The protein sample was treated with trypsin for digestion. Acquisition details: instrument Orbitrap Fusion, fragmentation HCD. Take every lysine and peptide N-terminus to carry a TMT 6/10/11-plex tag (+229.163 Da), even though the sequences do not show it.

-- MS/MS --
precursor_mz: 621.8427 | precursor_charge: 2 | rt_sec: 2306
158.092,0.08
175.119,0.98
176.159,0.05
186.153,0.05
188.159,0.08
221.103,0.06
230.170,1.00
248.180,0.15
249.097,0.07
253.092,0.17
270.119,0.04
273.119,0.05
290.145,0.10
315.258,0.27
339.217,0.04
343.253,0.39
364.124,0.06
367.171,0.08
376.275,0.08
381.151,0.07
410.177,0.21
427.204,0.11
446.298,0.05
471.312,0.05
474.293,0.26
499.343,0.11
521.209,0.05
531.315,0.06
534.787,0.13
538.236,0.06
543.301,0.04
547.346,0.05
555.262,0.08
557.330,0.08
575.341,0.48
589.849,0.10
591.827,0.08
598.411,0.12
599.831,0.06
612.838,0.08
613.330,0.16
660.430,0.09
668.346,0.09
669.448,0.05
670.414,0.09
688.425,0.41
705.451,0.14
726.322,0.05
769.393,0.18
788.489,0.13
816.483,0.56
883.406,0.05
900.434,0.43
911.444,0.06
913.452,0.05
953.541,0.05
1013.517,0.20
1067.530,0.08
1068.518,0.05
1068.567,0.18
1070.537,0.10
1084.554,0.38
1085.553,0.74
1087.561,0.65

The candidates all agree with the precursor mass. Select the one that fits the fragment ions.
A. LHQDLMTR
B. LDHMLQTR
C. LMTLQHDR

LMTLQHDR (C). b and y ions matched to peaks: 5 for A, 5 for B and 15 for C.

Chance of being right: 99%
Fragment ions:
y(1)-NH3	158.092
y(1)	175.119
tag ion	230.170
HD internal	253.092
y(2)-NH3	273.119
y(2)	290.145
a(1)	315.258
b(1)	343.253
QHD internal	381.151
y(3)-NH3	410.177
y(3)	427.204
a(2)	446.298
b(2)	474.293
b(7)++	534.787
y(4)-NH3	538.236
a(3)	547.346
y(4)	555.262
b(3)-H2O	557.330
b(3)	575.341
parent-H2O++	612.838
parent-NH3++	613.330
a(4)	660.430
y(5)	668.346
b(4)-H2O	670.414
b(4)	688.425
y(6)	769.393
a(5)	788.489
b(5)	816.483
y(7)-NH3	883.406
y(7)	900.434
b(6)	953.541
b(7)	1068.567